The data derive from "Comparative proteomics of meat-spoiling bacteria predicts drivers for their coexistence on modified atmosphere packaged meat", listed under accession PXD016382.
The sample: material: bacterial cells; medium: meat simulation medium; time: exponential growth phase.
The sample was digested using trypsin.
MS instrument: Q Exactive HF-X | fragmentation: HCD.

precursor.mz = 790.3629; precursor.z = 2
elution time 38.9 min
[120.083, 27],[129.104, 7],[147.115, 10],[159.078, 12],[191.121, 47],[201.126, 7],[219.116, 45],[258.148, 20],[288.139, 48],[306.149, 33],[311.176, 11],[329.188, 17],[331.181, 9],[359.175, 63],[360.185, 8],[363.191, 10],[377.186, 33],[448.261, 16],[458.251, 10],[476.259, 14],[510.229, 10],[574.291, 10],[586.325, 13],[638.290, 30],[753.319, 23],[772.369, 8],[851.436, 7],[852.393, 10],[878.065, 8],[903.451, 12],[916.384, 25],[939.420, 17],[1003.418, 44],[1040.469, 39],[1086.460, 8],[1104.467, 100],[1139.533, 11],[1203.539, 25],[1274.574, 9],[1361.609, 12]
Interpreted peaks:
* 120.083 = immonium F
* 129.104 = y1-H2O+
* 147.115 = y1+
* 159.078 = int. SA
* 191.121 = a2+
* 201.126 = int. VT
* 219.116 = b2+
* 258.148 = int. SAV
* 288.139 = b3-H2O+
* 306.149 = b3+
* 359.175 = b4-H2O+
* 363.191 = y3+
* 377.186 = b4+
* 448.261 = a5+
* 458.251 = b5-H2O+
* 476.259 = b5+
* 510.229 = y4+
* 574.291 = y6-CH4SO+
* 638.290 = y6+
* 753.319 = y7+
* 916.384 = y8+
* 939.420 = y9-CH4SO+
* 1003.418 = y9+
* 1040.469 = y10-CH4SO+
* 1086.460 = y10-H2O+
* 1104.467 = y10+
* 1139.533 = y11-CH4SO+
* 1203.539 = y11+
* 1274.574 = y12+
* 1361.609 = y13+
Peptide: AFSAVTSYDGAM(+15.99)TDK
Match probability: 0.99
Modifications: oxidation on M12 | Theoretical neutral mass: 1578.6872 Da | Share of listed intensity explained: 88% | Bonds covered: 11 of 14 | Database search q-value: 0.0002 | Source protein: Universal stress protein (BTBSAS_10282, A0A1D2JZV5) | Observed mass: 1578.711 Da